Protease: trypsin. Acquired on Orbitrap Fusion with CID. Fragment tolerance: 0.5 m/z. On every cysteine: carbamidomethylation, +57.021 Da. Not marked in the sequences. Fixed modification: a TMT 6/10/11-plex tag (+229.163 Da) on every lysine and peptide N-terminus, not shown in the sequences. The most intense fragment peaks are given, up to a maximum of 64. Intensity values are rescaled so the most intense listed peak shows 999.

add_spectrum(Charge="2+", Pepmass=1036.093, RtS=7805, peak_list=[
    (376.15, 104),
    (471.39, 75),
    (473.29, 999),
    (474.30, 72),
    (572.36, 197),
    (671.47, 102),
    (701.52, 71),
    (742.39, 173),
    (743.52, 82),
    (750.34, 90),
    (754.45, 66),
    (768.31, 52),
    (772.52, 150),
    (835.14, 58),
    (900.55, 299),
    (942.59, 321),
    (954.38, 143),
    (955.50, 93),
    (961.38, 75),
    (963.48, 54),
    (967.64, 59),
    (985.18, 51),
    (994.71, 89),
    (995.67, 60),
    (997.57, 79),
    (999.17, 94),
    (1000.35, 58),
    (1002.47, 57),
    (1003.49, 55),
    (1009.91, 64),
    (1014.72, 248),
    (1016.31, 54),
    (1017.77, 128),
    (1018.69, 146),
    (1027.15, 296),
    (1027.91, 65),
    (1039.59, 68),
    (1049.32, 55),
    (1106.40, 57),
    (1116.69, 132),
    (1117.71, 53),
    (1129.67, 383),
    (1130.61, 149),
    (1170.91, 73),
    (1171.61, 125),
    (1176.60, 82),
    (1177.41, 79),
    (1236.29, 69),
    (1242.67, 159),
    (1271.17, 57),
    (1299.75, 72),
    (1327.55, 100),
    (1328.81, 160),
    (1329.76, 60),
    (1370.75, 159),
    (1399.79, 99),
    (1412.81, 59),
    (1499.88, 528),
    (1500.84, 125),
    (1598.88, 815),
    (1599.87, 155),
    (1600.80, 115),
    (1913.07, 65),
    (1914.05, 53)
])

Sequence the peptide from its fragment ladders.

Precursor: m/z 1036.093; charge: 2+; neutral mass: 2070.171 Da.

The y series is read from the C-terminus and starts from water plus a proton (19.018):
y1 376.15: +357.13 = K(+229.16)
y2 473.29: +97.14 = P
y4 701.52: +228.23 = possibly D + L/I, or E + V, or M + P, or N + N
y6 942.59: +241.07 = possibly L/I + Q
y8 1171.61: +229.02 = possibly D + N, or Q + T
y9 1299.75: +128.14 = Q
y10 1412.81: +113.06 = L/I
y11 1499.88: +87.07 = S
Gap from the last y ion to MH+: 571.30 = possibly R + W, after taking off the terminal +229.16

b ions in order from the N-terminus, measured from a proton (1.007):
b? 471.39: +470.38 = possibly L/I + Q, after taking off the terminal +229.16
b? 772.52: +301.13 = possibly D + W
b? 900.55: +128.03 = Q
b? 1014.72: +114.17 = N
b? 1129.67: +114.95 = D
b? 1242.67: +113.00 = L/I
b? 1370.75: +128.08 = Q
b? 1598.88: +228.13 = possibly D + L/I, or E + V, or M + P, or N + N
Gap between the last b ion and the whole peptide (MH+, less water): 454.29 = possibly K(+229.16) + P

From b 471.39, y 1499.88 and the neutral mass: 100.92 = T

So far the sequence reads (470.38 Da)TSLQNDLQ(228.13 Da)PK, with masses in place of the unread parts. L is written for L/I.

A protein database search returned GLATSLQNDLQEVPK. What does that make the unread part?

[TMT6plex]-GLA accounts for the 470.38 gap (calc. 470.306).
EV accounts for the 228.13 gap (calc. 228.111).
Calculated mass 2070.173 Da; observed 2070.171 Da.

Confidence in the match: 99%
Interpreted peaks:
376.15,y1
473.29,y2
701.52,y4
942.59,y6
1171.61,y8
1299.75,y9
1412.81,y10
1499.88,y11
750.34,y11^2+
471.39,b3
772.52,b6
900.55,b7
1014.72,b8
1129.67,b9
1242.67,b10
1370.75,b11
1598.88,b13
1039.59,y7-H2O
754.45,b6-H2O
997.57,b8-NH3
572.36,y3 or b4
1027.15,p-H2O^2+
474.30,y2 M+1
1130.61,b9 M+1
1500.84,y11 M+1
1599.87,b13 M+1